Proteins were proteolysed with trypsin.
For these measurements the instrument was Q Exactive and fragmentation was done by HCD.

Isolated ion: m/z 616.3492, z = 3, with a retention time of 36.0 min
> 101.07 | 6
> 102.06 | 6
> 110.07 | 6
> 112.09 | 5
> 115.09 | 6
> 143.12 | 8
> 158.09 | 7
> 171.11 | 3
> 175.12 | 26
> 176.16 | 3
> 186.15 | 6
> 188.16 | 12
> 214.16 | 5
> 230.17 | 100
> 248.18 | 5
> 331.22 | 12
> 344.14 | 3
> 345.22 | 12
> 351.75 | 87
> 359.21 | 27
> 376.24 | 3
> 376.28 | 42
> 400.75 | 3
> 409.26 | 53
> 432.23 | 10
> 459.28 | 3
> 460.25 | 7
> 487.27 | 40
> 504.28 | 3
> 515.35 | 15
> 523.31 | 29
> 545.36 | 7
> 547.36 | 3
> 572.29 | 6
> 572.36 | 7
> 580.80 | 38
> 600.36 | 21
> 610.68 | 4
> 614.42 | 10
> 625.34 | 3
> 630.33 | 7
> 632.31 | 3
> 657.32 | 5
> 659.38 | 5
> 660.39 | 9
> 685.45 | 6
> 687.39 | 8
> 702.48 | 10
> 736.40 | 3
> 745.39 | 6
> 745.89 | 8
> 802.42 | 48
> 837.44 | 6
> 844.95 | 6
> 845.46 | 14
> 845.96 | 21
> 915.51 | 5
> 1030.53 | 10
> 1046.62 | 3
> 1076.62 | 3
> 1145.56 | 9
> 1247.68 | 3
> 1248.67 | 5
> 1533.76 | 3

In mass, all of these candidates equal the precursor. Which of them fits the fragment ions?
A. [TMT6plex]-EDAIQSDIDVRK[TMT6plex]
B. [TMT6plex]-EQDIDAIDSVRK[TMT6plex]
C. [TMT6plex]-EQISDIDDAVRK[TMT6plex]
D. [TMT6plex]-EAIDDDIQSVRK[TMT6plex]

Answer: C
The number of matched b and y ions is 3 for A, 4 for B, 14 for C and 3 for D.

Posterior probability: 99%
Matched peaks: 230.17 is whole tag, 351.75 is y4^2, 409.26 is y5^2, 802.42 is b5, 376.28 is y1, 487.27 is b2, 523.31 is y7^2, 359.21 is b1, 600.36 is b3, 515.35 is y2-17, 331.22 is a1, 702.48 is y4, 1030.53 is b7, 614.42 is y3-17, 1145.56 is b8, 143.12 is int(AV-28), 687.39 is b4, 572.36 is a3, 101.07 is immonium Q, 685.45 is y4-17, 102.06 is immonium E, 112.09 is immonium R-17, 915.51 is b6, 610.68 is parent-17^3, 459.28 is a2, 344.14 is int(DID), 1247.68 is y9, 400.75 is y5-17^2, 171.11 is int(AV)